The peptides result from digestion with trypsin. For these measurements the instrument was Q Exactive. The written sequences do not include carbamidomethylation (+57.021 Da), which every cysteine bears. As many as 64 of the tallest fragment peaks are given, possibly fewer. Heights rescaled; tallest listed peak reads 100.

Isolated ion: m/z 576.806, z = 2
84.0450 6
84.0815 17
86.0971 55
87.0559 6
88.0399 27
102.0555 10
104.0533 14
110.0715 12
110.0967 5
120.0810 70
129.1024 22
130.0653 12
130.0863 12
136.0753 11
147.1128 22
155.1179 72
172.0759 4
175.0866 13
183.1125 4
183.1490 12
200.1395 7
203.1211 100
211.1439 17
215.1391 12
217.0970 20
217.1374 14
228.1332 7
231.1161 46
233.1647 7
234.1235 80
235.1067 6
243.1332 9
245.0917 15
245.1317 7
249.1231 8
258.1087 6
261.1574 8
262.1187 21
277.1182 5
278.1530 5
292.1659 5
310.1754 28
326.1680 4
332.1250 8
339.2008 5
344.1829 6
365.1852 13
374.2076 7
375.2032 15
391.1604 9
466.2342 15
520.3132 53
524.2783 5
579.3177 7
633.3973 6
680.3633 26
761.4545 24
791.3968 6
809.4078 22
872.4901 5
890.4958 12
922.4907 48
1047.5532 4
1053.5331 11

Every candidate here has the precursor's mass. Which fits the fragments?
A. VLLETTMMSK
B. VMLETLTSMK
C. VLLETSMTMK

Final answer: B, VMLETLTSMK. Matched b and y ions by option: 3 for A, 10 for B and 3 for C.

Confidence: almost certain, 99%
Fragment annotation:
imm. E-H2O: 84.0450
imm. K-NH3: 84.0815
imm. L/I: 86.0971
imm. E: 102.0555
imm. M: 104.0533
y1-H2O+: 129.1024
y1-NH3+: 130.0863
y1+: 147.1128
a2+: 203.1211
b2+: 231.1161
y2+: 278.1530
internal-LET: 344.1829
y3+: 365.1852
y4+: 466.2342
y5+: 579.3177
y6+: 680.3633
y7-H2O+: 791.3968
y7+: 809.4078
y8+: 922.4907
y9+: 1053.5331